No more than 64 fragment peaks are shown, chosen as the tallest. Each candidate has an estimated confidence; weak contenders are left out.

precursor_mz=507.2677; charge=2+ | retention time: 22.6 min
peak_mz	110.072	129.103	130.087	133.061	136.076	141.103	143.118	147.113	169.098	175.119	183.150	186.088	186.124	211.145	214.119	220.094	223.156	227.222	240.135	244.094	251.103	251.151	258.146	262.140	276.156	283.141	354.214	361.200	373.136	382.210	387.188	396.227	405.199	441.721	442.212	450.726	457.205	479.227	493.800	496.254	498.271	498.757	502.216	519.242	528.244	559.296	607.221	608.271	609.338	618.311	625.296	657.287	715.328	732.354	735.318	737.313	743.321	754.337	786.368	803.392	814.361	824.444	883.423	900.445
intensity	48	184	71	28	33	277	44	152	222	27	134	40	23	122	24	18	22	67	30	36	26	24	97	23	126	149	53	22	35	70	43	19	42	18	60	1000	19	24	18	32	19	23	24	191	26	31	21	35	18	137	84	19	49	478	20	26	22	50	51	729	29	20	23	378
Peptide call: LPANVNEEK
Match confidence: 99%
Runners-up: -
Modifications: none
Chemical formula: C43H72N12O16
Theoretical neutral mass: 1012.5189 Da
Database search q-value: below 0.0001
Organism: Danio rerio
Order taken from the database: none
Identified fragments:
* 129.103 = y1-H2O+
* 130.087 = y1-NH3+
* 141.103 = int PA-CO
* 147.113 = y1+
* 169.098 = int PA
* 183.150 = a2+
* 186.088 = int AN
* 186.124 = int NV-CO
* 211.145 = b2+
* 214.119 = int NV
* 244.094 = int NE
* 258.146 = y2-H2O+
* 276.156 = y2+
* 283.141 = int PAN
* 373.136 = int NEE
* 382.210 = int PANV
* 387.188 = y3-H2O+
* 396.227 = b4+
* 405.199 = y3+
* 441.721 = y8-H2O++
* 442.212 = y8-NH3++
* 450.726 = y8++
* 457.205 = int NVNE
* 496.254 = int PANVN
* 498.757 = precursor-NH3++
* 502.216 = y4-NH3+
* 519.242 = y4+
* 609.338 = b6+
* 618.311 = y5+
* 625.296 = int PANVNE
* 715.328 = y6-NH3+
* 732.354 = y6+
* 786.368 = y7-NH3+
* 803.392 = y7+
* 883.423 = y8-NH3+
* 900.445 = y8+

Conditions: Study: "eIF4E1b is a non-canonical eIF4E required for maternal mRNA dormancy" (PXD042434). Species sampled: Danio rerio. Enzyme: trypsin. Note that fragmentation was by HCD.